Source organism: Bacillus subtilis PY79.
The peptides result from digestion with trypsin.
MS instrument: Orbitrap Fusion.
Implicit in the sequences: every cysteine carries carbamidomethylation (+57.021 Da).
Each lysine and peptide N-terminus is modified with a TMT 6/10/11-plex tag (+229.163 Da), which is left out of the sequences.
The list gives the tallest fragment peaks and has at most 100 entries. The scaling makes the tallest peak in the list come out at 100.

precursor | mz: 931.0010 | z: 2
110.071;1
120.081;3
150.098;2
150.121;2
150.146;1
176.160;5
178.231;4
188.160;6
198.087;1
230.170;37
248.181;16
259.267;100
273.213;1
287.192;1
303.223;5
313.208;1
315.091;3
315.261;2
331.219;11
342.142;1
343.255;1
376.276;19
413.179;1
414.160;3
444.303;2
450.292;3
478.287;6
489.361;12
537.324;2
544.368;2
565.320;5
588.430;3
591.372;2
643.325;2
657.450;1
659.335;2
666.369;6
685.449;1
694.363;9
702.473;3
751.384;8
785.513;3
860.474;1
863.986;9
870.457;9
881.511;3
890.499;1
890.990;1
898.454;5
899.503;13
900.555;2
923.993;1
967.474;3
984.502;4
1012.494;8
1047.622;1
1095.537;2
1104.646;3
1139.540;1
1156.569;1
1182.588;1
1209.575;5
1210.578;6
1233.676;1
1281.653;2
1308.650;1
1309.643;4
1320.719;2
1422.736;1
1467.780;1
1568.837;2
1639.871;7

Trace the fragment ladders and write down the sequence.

A neutral mass of 1859.987 Da follows from the precursor at m/z 931.0010 with charge 2+.

y series from the C-terminal end, starting value H2O + H+ (19.018):
y1 376.276: +357.258 = K(+229.16)
y2 489.361: +113.085 = L/I
y3 588.430: +99.069 = V
y4 702.473: +114.043 = N
From the last y ion to the whole peptide (MH+): 1158.52 = a gap (residues unknown)

b ladder, read from the N-terminal end, beginning with a proton (1.007):
b1 331.219: +330.212 = T with the terminal +229.16
b2 478.287: +147.068 = F
b3 565.320: +87.033 = S
b4 694.363: +129.043 = E
b5 751.384: +57.021 = G
b6 898.454: +147.070 = F
b7 1012.494: +114.040 = N

Between the cleavages of b 1012.494 and y 702.473, by the precursor mass: 147.03 = M(+15.99)

This spectrum was matched to TFSEGFNM(ox)NVIK, which has a computed mass of 1859.986 Da. These steps cannot tell L from I.

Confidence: 99%
Ions assigned: 120.081 = Imm-F | 230.170 = whole tag | 303.223 = a1 | 331.219 = b1 | 376.276 = y1 | 450.292 = a2 | 478.287 = b2 | 489.361 = y2 | 537.324 = a3 | 565.320 = b3 | 588.430 = y3 | 666.369 = a4 | 685.449 = y4-NH3 | 694.363 = b4 | 702.473 = y4 | 751.384 = b5 | 785.513 = y5-CH4SO | 870.457 = a6 | 898.454 = b6 | 984.502 = a7 | 1012.494 = b7 | 1095.537 = b8-CH4SO | 1209.575 = b9-CH4SO | 1210.578 = b9-CH4SO iso1 | 1308.650 = b10-CH4SO